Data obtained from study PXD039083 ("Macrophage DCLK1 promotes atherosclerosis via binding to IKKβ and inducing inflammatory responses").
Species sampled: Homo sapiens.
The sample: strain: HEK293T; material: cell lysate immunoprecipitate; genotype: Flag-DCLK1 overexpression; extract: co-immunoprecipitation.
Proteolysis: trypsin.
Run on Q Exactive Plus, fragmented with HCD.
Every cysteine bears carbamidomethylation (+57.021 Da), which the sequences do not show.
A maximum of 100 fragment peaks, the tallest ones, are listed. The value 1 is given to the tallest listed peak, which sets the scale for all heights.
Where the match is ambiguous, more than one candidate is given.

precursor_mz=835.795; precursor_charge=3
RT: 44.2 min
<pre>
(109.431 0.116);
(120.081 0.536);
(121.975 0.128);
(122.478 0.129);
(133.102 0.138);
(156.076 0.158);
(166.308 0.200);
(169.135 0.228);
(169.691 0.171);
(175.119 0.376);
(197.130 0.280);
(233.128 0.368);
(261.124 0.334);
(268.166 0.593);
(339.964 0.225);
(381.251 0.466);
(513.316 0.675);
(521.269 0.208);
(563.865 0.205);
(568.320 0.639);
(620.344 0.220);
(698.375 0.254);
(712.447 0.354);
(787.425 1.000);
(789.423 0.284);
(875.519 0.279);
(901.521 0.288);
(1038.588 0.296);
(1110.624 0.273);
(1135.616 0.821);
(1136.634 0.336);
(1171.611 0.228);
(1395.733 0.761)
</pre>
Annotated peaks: immonium F (120.081) | a2 (169.135) | y1 (175.119) | b2 (197.130) | int(PY-CO) (233.128) | int(PY) (261.124) | b3 (268.166) | b4 (381.251) | y5 (513.316) | y10²⁺ (568.320) | y12²⁺ (698.375) | y7 (712.447) | y8 (875.519) | y9 (1038.588) | b10 (1110.624) | y10 (1135.616) | y12 (1395.733)
Sequence: PVALINNQFLPYPYYAKPAAVR, probability 90%
Molecular formula: C121H181N29O29 | Protein: Kappa-casein (CSN3, P02668) | Position in protein: 68-89 | Measured neutral mass: 2504.363 Da